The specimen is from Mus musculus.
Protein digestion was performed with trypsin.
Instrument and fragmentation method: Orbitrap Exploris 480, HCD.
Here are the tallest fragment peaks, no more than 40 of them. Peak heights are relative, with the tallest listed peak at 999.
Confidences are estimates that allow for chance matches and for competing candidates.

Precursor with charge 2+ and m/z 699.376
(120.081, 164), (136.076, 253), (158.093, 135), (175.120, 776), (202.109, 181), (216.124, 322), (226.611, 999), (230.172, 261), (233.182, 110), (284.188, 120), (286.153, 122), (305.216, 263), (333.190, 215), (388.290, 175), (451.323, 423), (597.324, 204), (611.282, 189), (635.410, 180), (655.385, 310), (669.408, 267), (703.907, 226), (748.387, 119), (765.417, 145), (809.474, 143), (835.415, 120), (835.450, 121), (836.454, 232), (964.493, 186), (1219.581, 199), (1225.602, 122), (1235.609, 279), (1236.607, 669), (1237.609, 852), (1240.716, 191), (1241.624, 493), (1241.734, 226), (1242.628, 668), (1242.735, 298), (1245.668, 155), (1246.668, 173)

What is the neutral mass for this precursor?
Take the m/z, subtract 1.00728, multiply what remains by 2, and you get 1396.737 Da.

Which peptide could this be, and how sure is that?
[TMTpro]-EEANSLFQR (very strong)

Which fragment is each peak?
175.120 is y1, 835.450 is y7, 964.493 is y8, 748.387 is b4, 835.415 is b5, 158.093 is y1-17, 286.153 is y2-17, 120.081 is imm F, 305.216 is intact tag

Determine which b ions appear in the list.
b4 and b5.